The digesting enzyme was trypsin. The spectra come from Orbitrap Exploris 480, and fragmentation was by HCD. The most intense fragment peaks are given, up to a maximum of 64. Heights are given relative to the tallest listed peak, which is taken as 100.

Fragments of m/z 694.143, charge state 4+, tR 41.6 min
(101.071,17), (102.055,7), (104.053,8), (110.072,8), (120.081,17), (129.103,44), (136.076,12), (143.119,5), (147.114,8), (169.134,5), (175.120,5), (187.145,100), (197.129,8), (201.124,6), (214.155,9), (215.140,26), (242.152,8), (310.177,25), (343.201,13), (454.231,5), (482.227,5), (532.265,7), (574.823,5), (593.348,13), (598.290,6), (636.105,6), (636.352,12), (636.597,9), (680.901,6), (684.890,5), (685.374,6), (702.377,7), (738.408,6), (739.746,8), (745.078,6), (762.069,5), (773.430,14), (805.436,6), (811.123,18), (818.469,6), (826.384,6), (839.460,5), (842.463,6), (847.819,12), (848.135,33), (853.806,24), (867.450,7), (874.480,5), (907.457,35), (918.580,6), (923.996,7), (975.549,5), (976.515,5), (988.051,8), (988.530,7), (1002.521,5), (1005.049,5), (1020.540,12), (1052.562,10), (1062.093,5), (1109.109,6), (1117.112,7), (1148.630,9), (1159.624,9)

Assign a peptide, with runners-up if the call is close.
* TIQLTLEKLEEDLVKLPQKEDYK [99%]

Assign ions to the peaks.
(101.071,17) imm(Q), (102.055,7) imm(E), (104.053,8) ?, (110.072,8) ?, (120.081,17) ?, (129.103,44) y1-H2O, (136.076,12) imm(Y), (143.119,5) ?, (147.114,8) y1, (169.134,5) ?, (175.120,5) ?, (187.145,100) a2, (197.129,8) b2-H2O, (201.124,6) ?, (214.155,9) int. IQ-CO, (215.140,26) b2, (242.152,8) int. IQ, (310.177,25) y2, (343.201,13) b3, (454.231,5) y7++, (482.227,5) ?, (532.265,7) ?, (574.823,5) y9++, (593.348,13) ?, (598.290,6) int. PQKED, (636.105,6) ?, (636.352,12) ?, (636.597,9) ?, (680.901,6) y11++, (684.890,5) ?, (685.374,6) ?, (702.377,7) ?, (738.408,6) y12++, (739.746,8) y18+++, (745.078,6) ?, (762.069,5) ?, (773.430,14) y19+++, (805.436,6) ?, (811.123,18) y20+++, (818.469,6) ?, (826.384,6) ?, (839.460,5) ?, (842.463,6) ?, (847.819,12) ?, (848.135,33) ?, (853.806,24) y21+++, (867.450,7) y14++, (874.480,5) ?, (907.457,35) y7, (918.580,6) ?, (923.996,7) y15++, (975.549,5) ?, (976.515,5) ?, (988.051,8) y16++, (988.530,7) ?, (1002.521,5) y8-H2O, (1005.049,5) ?, (1020.540,12) y8, (1052.562,10) y17++, (1062.093,5) ?, (1109.109,6) y18++, (1117.112,7) ?, (1148.630,9) y9, (1159.624,9) y19++

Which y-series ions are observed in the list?
y1, y2, y7, y8, y9, y11, y12, y14, y15, y16, y17, y18, y19, y20 and y21.

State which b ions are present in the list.
b2 and b3.

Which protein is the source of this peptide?
A-type ATP synthase subunit E (atpE, Q6LYF0, Methanococcus maripaludis), residues 81 to 103.